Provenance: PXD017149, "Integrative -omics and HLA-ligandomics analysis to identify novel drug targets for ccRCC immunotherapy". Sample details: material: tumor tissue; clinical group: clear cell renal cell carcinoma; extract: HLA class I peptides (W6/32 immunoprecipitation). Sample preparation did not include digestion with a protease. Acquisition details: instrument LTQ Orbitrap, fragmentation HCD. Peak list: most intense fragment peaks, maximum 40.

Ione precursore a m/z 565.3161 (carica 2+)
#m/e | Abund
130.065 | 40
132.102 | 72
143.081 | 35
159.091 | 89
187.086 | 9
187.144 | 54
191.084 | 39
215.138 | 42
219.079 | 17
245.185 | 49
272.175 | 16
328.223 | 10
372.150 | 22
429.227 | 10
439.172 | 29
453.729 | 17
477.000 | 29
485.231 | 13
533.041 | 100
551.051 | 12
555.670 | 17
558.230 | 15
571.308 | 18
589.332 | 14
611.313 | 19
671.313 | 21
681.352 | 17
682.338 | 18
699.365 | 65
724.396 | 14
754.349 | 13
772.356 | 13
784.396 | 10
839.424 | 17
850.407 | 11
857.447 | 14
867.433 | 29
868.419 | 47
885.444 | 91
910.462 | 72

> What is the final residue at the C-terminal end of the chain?
L/I, that is, leucine or isoleucine.

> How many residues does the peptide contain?
The peptide has 9 residues.

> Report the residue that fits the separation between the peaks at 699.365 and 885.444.
gap=186.079; residue=tryptophan (W); residue mass=186.079

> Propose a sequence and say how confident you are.
TLINEQWLL
ID confidence: confident

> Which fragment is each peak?
132.102 is y1, 159.091 is imm W, 187.144 is a2, 215.138 is b2, 245.185 is y2, 328.223 is b3, 372.150 is int. NEQ, 485.231 is int. INEQ, 558.230 is int. NEQW, 571.308 is b5, 681.352 is b6-H2O, 682.338 is b6-NH3, 699.365 is b6, 784.396 is y6-H2O, 857.447 is a7, 867.433 is b7-H2O, 868.419 is b7-NH3, 885.444 is b7

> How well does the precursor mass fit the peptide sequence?
Against the calculated m/z of 565.3162, the error is -0.2 ppm.